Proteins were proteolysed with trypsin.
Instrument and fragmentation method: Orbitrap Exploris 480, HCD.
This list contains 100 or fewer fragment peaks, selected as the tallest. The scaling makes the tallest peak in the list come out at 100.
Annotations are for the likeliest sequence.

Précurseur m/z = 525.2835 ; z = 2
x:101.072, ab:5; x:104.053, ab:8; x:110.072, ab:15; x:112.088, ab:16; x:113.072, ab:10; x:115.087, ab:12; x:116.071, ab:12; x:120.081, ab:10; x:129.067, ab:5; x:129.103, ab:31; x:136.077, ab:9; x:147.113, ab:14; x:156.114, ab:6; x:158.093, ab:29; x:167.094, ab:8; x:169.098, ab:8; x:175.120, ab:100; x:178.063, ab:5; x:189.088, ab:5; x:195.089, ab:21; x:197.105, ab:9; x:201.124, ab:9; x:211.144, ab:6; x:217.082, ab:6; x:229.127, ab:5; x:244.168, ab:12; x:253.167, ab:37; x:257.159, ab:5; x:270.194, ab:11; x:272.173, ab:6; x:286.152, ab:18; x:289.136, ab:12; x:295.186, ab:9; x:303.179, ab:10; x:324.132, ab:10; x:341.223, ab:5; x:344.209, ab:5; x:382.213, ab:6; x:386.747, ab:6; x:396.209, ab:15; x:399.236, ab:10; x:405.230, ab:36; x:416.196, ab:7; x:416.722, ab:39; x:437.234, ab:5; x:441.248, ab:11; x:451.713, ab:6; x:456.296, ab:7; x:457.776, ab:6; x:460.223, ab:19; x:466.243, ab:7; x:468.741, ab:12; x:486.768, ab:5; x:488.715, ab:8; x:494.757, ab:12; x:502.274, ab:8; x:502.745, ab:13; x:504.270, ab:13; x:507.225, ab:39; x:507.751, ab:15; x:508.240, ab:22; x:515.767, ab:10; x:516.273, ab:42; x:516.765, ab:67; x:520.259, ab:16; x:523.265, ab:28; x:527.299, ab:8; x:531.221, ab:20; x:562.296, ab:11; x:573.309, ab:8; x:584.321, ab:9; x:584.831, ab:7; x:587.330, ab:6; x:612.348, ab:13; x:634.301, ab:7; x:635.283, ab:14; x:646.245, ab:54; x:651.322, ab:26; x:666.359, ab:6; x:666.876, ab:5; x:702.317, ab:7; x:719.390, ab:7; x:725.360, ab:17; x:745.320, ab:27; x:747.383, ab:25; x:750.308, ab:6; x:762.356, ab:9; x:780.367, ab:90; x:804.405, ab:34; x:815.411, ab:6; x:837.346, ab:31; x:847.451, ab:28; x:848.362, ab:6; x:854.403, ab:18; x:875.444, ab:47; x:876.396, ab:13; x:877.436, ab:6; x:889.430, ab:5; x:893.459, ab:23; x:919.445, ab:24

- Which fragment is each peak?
  y1 175.12
y3 303.18
y4 466.24
y5 523.27
y6 651.32
y7 780.37
y8^2 468.74
b2 270.19
b3 399.24
b4 527.30
b5 584.32
b6 747.38
b7 804.41
b8 875.44
y1-17 158.09
y2-17 229.13
y3-17 286.15
y6-17 634.30
y7-18 762.36
y8-17 919.45
y8-17^2 460.22
b2-17 253.17
b3-17 382.21
a6 719.39
a8 847.45
precursor-18^2 516.27
precursor-17^2 516.77
internal GA 129.07
immonium Q 101.07
immonium R-17 112.09
immonium Y 136.08

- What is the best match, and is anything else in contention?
  LREQGYGAR (confidence 99%)
Looks chimeric with: GRSDDDVMR (2+), giving y3 405.23, y4 520.26, b5 531.22, y5 635.28, b6 646.25, b7 745.32, y6 750.31, y7 837.35